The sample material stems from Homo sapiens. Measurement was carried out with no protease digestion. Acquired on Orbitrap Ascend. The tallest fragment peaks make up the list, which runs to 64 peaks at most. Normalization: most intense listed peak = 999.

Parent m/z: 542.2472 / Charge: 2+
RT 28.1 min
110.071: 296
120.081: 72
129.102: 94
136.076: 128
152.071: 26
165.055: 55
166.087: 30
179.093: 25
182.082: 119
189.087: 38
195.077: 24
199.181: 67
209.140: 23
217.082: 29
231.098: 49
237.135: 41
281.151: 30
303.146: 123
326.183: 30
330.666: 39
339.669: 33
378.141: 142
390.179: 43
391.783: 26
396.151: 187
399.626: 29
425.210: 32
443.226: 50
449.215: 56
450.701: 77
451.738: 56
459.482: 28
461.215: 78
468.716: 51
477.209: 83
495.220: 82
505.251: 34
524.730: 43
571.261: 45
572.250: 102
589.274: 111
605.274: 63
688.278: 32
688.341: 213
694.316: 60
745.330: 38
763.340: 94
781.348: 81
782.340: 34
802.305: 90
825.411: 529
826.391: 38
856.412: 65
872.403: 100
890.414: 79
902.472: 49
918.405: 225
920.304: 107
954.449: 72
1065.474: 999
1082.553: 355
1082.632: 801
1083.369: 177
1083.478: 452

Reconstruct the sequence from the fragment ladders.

In neutral form, the 2+ precursor at m/z 542.2472 has a mass of 1082.480 Da.

The y series is read from the C-terminus and starts from water plus a proton (19.018):
y1 166.087: +147.069 = F
y2 303.146: +137.059 = H
y3 390.179: +87.033 = S
y4 461.215: +71.036 = A
y5 589.274: +128.059 = Q
y6 688.341: +99.067 = V
y8 954.449: +266.108 = perhaps E + H (order unknown)
Spacing between the final y ion and MH+: 129.04 = E

Starting from a proton (1.007), the b series reads from the N-terminus:
b? 396.151: +395.144 = residues left unassigned
b? 495.220: +99.069 = V
b? 694.316: +199.096 = perhaps A + Q (order unknown)
b? 781.348: +87.032 = S
b? 918.405: +137.057 = H
Remainder from the last b ion to MH+ minus water: 147.07 = F

Putting the steps together: E<gap 266.108>VQASHF. This is not a full sequence.

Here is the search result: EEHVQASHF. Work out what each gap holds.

The gap of 266.108 is EH, calculated 266.102.
Whole peptide: calculated 1082.478 Da, measured 1082.480.

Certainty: secure
Annotated peaks: 166.087 y1; 303.146 y2; 390.179 y3; 461.215 y4; 589.274 y5; 688.341 y6; 954.449 y8; 396.151 b3; 495.220 b4; 694.316 b6; 781.348 b7; 918.405 b8; 571.261 y5-H2O; 572.250 y5-NH3; 468.716 y8-H2O 2+; 378.141 b3-H2O; 477.209 b4-H2O; 605.274 b5-H2O; 763.340 b7-H2O; 450.701 b8-H2O 2+; 231.098 a2; 890.414 a8; 110.071 imm H; 120.081 imm F